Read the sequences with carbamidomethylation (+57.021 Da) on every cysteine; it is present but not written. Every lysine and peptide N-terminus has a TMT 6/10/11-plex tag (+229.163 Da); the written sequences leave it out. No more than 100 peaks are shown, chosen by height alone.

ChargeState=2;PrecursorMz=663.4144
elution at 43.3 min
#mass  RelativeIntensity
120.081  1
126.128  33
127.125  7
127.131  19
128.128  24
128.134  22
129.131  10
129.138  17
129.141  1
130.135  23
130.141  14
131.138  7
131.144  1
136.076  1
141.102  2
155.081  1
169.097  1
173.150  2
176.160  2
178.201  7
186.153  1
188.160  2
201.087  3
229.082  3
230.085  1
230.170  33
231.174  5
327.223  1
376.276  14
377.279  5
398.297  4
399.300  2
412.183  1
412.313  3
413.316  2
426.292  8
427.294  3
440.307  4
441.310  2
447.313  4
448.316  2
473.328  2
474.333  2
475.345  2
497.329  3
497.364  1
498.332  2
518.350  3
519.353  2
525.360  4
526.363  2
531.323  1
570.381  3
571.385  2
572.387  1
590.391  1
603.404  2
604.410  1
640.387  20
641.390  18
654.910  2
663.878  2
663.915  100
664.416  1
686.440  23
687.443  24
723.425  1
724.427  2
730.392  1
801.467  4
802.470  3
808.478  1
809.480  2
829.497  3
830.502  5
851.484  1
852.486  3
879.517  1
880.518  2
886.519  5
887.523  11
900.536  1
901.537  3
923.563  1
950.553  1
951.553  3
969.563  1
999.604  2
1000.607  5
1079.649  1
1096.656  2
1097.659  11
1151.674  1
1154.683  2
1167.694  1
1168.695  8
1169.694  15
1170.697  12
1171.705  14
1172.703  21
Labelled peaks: 376.276 -> y1 | 447.313 -> y2 | 518.350 -> y3 | 686.440 -> y5 | 801.467 -> y6 | 900.536 -> y7 | 999.604 -> y8 | 327.223 -> b1 | 426.292 -> b2 | 525.360 -> b3 | 640.387 -> b4 | 808.478 -> b6 | 879.517 -> b7 | 950.553 -> b8 | 398.297 -> a2 | 497.364 -> a3 | 230.170 -> tag ion | 126.128 -> tag reporter | 127.125 -> tag reporter | 127.131 -> tag reporter | 128.128 -> tag reporter | 128.134 -> tag reporter | 129.131 -> tag reporter | 129.138 -> tag reporter | 129.141 -> tag reporter | 130.135 -> tag reporter | 130.141 -> tag reporter | 131.138 -> tag reporter | 131.144 -> tag reporter | 231.174 -> tag ion iso1 | 377.279 -> y1 iso1 | 399.300 -> a2 iso1 | 427.294 -> b2 iso1 | 448.316 -> y2 iso1 | 519.353 -> y3 iso1 | 526.363 -> b3 iso1 | 802.470 -> y6 iso1
Candidate peptides:
- PVVDPAAAK - 99%
Chemical formula: C55[13C]8H106N12[15N]2O16
Cleavages seen: 7 of 8
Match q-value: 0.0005
Protein's organism: Mus musculus
Measured neutral mass: 1324.814 Da
Stretches of unproven order: P5-A6

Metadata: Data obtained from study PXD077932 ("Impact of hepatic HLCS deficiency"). Taxonomy: Mus musculus. Experimental condition: run type: fraction series; material: liver; genotype: Hlcs floxed; time: 24 h fasted; tmt mix: eGFP-injected control and iCre-injected Hlcs liver knockout; fraction: 4. Protein cleavage by trypsin. Acquisition: HCD on Orbitrap Fusion Lumos.